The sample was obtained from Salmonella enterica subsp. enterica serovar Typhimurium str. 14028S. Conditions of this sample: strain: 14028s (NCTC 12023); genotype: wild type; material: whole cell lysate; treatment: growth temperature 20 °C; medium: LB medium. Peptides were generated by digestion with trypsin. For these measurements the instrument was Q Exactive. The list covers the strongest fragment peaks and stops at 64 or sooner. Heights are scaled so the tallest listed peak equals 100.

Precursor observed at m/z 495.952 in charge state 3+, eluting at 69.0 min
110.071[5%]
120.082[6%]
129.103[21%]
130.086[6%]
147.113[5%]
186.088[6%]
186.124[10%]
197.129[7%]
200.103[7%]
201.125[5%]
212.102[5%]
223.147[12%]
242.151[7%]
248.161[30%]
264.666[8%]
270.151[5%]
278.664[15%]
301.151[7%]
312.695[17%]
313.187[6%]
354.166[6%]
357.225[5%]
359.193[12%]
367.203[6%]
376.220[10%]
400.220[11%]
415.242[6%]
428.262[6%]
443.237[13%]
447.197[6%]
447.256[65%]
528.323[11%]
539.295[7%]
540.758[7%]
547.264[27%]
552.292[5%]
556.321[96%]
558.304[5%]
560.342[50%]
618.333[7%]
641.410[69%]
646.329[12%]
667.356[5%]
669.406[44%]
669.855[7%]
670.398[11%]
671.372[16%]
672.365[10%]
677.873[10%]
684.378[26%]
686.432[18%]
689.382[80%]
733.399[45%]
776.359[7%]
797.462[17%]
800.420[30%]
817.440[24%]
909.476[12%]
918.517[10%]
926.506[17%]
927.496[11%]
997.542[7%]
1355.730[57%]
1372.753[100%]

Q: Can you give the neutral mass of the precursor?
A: The m/z less the proton mass (1.00728), all multiplied by 3, is 1484.834 Da.

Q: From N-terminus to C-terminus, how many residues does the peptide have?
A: Its length is 13 residues.

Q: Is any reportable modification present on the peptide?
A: None.

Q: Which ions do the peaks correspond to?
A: 147.11 is y1 +K; 248.16 is y2 +T; 376.22 is y3 +Q; 447.26 is y4 +A; 560.34 is y5 +I; 689.38 is y6 +E; 817.44 is y7 +Q; 1372.75 is y12; 201.13 is b2 +IS; 357.23 is b3 +R; 428.26 is b4 +A; 556.32 is b5 +Q; 278.66 is b5^2+; 669.41 is b6 +L; 797.46 is b7 +Q; 926.51 is b8 +E; 129.10 is y1-H2O; 130.09 is y1-NH3; 359.19 is y3-NH3; 671.37 is y6-H2O; 800.42 is y7-NH3; 400.22 is y7-H2O^2+; 1355.73 is y12-NH3; 677.87 is y12-H2O^2+; 539.30 is b5-NH3; 270.15 is b5-NH3^2+; 909.48 is b8-NH3; 528.32 is a5; 641.41 is a6; 200.10 is int(AQ); 242.15 is int(QL); 301.15 is int(AQT); 313.19 is int(AQL); 443.24 is int(SRAQ)

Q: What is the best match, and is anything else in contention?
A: ISRAQLQEIAQTK
How sure: 0.99
Lower-ranked matches: none

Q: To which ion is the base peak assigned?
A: Assignment for m/z 1372.753: y12, i.e. the last 12 residues (SRAQLQEIAQTK), charge 1+.